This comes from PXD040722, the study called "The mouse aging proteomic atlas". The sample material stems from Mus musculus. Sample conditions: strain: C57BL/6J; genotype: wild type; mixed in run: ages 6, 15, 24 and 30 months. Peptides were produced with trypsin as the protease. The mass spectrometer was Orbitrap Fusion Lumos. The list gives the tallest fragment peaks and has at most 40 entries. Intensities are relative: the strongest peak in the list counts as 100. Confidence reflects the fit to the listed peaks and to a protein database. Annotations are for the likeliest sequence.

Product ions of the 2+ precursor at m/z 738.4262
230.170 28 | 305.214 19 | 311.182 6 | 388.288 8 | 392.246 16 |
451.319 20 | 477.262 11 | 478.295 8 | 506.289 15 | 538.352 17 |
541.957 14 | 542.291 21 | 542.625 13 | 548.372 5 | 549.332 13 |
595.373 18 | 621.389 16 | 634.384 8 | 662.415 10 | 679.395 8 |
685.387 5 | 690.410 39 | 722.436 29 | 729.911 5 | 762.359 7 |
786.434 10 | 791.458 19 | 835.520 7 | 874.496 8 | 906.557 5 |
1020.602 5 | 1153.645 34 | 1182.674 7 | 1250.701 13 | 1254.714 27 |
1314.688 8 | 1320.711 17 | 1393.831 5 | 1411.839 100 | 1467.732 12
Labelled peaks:
451.32  y1 +K[+304.2071]
538.35  y2 +S
685.39  y3 +M[+15.9949]
786.43  y4 +T
392.25  b1 +[+304.2071]-S
506.29  b2 +N
690.41  b4 +AI
791.46  b5 +T
621.39  y3-CH4SO
722.44  y4-CH4SO
835.52  y5-CH4SO
906.56  y6-CH4SO
1020.60  y7-CH4SO
874.50  b6-CH4SO
478.30  a2
549.33  a3
662.42  a4
729.91  parent-NH3^2
305.21  tag ion
Peptide matches:
- [+304.2071]-SNAITM[+15.9949]SK[+304.2071]	near certain
Mods: a TMTpro tag on the N-terminus, oxidation on M6 and a TMTpro tag on K8
Calculated monoisotopic mass: 1474.8311 Da
Mass error: +4.6 ppm
Cleavages seen: 6 of 7
Organism: Mus musculus
Observed mass: 1474.838 Da
Order taken from the database: A3-I4